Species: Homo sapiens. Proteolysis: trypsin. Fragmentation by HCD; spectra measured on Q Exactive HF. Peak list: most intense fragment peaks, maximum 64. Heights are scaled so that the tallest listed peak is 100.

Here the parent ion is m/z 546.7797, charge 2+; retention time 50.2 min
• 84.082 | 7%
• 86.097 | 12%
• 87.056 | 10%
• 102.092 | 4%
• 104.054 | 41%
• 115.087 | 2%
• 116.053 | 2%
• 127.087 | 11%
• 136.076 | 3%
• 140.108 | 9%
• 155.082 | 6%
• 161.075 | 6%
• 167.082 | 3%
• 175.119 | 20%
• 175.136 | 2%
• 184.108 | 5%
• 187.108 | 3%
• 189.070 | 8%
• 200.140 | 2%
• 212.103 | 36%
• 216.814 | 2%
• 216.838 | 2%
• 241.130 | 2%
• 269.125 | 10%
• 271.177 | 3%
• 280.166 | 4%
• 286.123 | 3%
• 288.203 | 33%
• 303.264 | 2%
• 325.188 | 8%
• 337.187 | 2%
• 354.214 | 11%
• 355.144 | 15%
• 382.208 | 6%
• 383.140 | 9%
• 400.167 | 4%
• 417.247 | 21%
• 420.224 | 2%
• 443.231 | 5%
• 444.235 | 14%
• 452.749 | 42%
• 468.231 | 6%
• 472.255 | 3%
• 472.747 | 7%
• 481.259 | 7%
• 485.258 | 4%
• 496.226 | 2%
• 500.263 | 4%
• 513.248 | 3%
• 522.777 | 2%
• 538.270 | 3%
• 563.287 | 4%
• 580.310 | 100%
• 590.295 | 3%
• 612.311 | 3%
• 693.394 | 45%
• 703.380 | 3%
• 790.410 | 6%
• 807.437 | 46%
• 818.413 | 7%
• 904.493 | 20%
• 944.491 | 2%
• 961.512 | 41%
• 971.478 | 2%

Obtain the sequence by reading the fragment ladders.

A precursor at m/z 546.7797 with charge 2+ means a neutral mass of 1091.545 Da.

Reading from the C-terminal end, the y series starts at water plus a proton (19.018):
y1 175.119: +156.101 = R
y2 288.203: +113.084 = L/I
y3 417.247: +129.044 = E
y4 580.310: +163.063 = Y
y5 693.394: +113.084 = L/I
y6 807.437: +114.043 = N
y7 904.493: +97.056 = P
y8 961.512: +57.019 = G
Last y ion to whole peptide (MH+): 131.04 = M

Reading from the N-terminal end, the b series starts at a proton (1.007):
b2 189.070: +188.063 = perhaps G + M, or S + T (order unknown)
b3 286.123: +97.053 = P
b4 400.167: +114.044 = N
b5 513.248: +113.081 = L/I

The peptide that matches is MGPNIYELR, with a calculated mass of 1091.543 Da. Caveat: nothing in these steps tells L from I.

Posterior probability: 99%
Annotated peaks: 86.097 immonium L/I | 87.056 immonium N | 104.054 immonium M | 127.087 internal GP-CO | 136.076 immonium Y | 155.082 internal GP | 161.075 a2 | 175.119 y1 | 184.108 internal PN-CO | 189.070 b2 | 212.103 internal PN | 269.125 internal GPN | 271.177 y2-NH3 | 286.123 b3 | 288.203 y2 | 325.188 internal PNI | 382.208 internal GPNI | 383.140 b4-NH3 | 400.167 b4 | 417.247 y3 | 444.235 y7-NH3 2+ | 452.749 y7 2+ | 472.255 y8-H2O 2+ | 472.747 y8-NH3 2+ | 481.259 y8 2+ | 485.258 a5 | 496.226 b5-NH3 | 513.248 b5 | 538.270 prec-NH3 2+ | 563.287 y4-NH3 | 580.310 y4 | 693.394 y5 | 790.410 y6-NH3 | 807.437 y6 | 904.493 y7 | 944.491 y8-NH3 | 961.512 y8